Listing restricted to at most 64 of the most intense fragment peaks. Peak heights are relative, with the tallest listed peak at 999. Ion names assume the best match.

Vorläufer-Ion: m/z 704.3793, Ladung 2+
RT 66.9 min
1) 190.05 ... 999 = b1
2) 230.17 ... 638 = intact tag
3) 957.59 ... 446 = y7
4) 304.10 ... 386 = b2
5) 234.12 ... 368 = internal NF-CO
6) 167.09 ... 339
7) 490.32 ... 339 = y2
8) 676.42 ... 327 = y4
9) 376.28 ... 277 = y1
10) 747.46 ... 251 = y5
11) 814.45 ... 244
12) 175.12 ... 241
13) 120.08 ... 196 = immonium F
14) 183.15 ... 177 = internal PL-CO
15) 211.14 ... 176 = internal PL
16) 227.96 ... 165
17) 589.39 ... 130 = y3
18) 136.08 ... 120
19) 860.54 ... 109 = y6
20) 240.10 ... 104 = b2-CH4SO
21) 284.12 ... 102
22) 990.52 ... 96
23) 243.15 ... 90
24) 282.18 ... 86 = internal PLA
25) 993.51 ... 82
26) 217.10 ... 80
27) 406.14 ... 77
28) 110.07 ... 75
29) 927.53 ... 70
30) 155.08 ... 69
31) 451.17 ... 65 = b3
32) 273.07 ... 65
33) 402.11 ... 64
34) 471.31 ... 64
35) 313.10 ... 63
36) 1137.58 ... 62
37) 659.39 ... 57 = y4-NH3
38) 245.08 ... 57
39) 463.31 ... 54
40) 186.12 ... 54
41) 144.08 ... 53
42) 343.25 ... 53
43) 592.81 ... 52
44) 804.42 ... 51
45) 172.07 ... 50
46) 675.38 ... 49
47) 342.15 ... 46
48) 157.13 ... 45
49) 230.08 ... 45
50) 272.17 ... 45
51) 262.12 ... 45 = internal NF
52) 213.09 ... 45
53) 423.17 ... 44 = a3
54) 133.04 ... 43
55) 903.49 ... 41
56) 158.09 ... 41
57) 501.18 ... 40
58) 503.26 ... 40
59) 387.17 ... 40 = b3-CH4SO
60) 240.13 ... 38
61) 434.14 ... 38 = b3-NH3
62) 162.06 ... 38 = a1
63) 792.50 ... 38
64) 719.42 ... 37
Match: (ac)-M(ox)NFPLASVNK(tmt) - 0.99
PTMs: acetylation on the N-terminus, oxidation on M1 and a TMT 6/10/11-plex tag on K10; Calculated mass: 1406.7431 Da; Bond coverage: 9 of 9; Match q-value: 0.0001; Protein match: Protein SREK1IP1 (Dmel\CG3918, Q9W3Z5); Residues: 1-10; Species: Drosophila melanogaster; Residues whose order the peaks leave open: none

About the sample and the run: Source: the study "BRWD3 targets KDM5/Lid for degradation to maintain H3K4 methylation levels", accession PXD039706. The sample originates from Drosophila melanogaster. Conditions of this sample: material: embryos; time: 18-24 h after egg laying; extract: anti-HA immunoprecipitation; mixed conditions: BRWD3-HA IP and Oregon-R control IP, 3 replicates each. Enzyme used for proteolysis: trypsin. Fragment spectra were generated by HCD and measured on Orbitrap Fusion.